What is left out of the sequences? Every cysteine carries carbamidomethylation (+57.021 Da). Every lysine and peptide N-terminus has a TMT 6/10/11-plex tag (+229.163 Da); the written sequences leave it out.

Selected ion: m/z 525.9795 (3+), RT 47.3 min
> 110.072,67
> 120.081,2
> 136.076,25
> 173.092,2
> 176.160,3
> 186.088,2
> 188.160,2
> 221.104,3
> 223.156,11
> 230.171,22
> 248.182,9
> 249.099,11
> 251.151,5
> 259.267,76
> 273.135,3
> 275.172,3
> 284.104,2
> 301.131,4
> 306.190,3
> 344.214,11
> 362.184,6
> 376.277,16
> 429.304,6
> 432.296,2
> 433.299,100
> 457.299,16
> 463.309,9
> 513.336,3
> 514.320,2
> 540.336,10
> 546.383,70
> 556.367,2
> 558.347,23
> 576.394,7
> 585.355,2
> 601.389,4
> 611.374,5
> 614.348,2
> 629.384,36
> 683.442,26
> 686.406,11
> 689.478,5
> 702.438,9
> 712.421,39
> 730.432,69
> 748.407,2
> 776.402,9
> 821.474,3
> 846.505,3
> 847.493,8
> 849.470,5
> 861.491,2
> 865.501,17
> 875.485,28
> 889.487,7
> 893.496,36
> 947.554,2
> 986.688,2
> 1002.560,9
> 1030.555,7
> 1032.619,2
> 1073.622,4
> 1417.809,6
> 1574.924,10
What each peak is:
- H immonium, 110.07
- Y immonium, 136.08
- int TA, 173.09
- int HI-CO, 223.16
- whole tag, 230.17
- int HI, 251.15
- int YH-CO, 273.14
- int YH, 301.13
- b1, 344.21
- y1, 376.28
- a2, 429.30
- y2, 433.30
- b2, 457.30
- b3-H2O, 540.34
- y3, 546.38
- b3, 558.35
- a4, 601.39
- b4-H2O, 611.37
- b4, 629.38
- y4, 683.44
- a5, 702.44
- b5-H2O, 712.42
- b5, 730.43
- y5, 846.51
- a6, 865.50
- b6-H2O, 875.49
- b6, 893.50
- y6, 947.55
- a7, 1002.56
- b7, 1030.56
Suggested sequence: NITATYHIGK
Assignment confidence: 99%
Elemental formula: C66[13C]8H120N16[15N]2O19 | Monoisotopic mass: 1574.9186 Da | Error: -1.2 ppm | Bonds covered: 9 of 9 | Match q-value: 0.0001 | Protein: Endospore coat-associated protein YheC (yheC, O07544) | Location: 169-178 | Organism: Bacillus subtilis | Order taken from the database: none

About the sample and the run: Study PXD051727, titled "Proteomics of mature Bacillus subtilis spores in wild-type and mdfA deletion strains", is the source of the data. Organism: Bacillus subtilis PY79. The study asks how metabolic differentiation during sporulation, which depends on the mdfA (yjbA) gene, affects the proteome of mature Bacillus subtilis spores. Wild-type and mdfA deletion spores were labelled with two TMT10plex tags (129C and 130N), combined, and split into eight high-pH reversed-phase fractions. Experimental condition: strain: PY79; material: mature spores; extract: high pH reversed-phase peptide fraction; fraction: 6. enzyme=trypsin. MS/MS acquired on Orbitrap Fusion.